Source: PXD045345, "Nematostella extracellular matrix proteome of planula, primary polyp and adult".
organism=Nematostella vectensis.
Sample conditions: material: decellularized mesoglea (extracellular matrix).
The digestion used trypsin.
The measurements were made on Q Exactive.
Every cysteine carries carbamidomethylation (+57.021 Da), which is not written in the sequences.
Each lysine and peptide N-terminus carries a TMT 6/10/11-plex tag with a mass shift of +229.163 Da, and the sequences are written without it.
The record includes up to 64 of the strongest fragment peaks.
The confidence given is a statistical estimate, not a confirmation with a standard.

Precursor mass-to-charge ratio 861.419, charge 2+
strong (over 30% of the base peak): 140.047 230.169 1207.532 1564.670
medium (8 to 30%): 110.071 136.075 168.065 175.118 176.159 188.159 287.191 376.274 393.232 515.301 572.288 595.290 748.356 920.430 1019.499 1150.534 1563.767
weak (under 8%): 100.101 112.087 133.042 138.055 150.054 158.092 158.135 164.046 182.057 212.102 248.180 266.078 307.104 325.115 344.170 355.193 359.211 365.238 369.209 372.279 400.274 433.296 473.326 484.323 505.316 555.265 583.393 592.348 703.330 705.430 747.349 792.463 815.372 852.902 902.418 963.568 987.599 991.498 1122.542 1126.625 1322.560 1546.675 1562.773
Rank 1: GLDGSCTVMPNWR, probability 99%
PTMs: only the fixed ones; Elemental formula: C70[13C]4H117N20[15N]O22S2; Share of listed intensity explained: 45%; Backbone bonds with an ion: 7 of 12; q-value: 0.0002; Order taken from the database: G4-T7, P10-W12
Annotation: tag ion (230.169), y10+ (1207.532), b3+ (515.301), y1+ (175.118), b8+ (1019.499), b9+ (1150.534), b7+ (920.430), b1+ (287.191), y4+ (572.288), y4-NH3+ (555.265), y2-NH3+ (344.170), y11+ (1322.560), b2+ (400.274), a2+ (372.279), immonium R-NH3 (112.087), b7-H2O+ (902.418), y5+ (703.330), immonium C(cam) (133.042), y1-NH3+ (158.092), p-NH3++ (852.902), a9+ (1122.542)